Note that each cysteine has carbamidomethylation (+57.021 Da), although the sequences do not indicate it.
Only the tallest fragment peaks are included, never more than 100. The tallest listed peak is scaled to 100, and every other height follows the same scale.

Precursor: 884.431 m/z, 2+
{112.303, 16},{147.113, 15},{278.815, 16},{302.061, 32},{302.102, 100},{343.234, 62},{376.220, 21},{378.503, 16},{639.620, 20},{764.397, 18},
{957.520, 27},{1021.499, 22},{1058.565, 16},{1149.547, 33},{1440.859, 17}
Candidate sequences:
1. DGVSFIQEQQM(+15.99)LTQK - very likely, 90%
PTMs: oxidation on M11
Elemental formula: C75H122N20O27S
Theoretical neutral mass: 1766.8509 Da
Matched intensity: 18%
Backbone bonds with an ion: 4 of 14
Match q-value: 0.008
Source protein: Threonine synthase (BSQ49_00340, A0A3S6QLX5)
Location: 170-184
Protein's organism: Liquorilactobacillus hordei
Neutral mass: 1766.847 Da
Stretches of unproven order: D1-Q7, E8-Q9, Q10-L12, T13-Q14
Peak assignments: 147.113 y1, 376.220 y3, 764.397 y6, 1021.499 y8

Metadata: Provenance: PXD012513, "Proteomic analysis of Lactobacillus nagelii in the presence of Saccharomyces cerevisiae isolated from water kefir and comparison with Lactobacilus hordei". Conditions of this sample: organism: Liquorilactobacillus hordei; strain: TMW 1.1822; material: whole culture cells; treatment: none (single culture); time: 10 hour; medium: water kefir medium. The protease used was trypsin. Tandem mass spectra were obtained on Q Exactive HF by means of HCD fragmentation.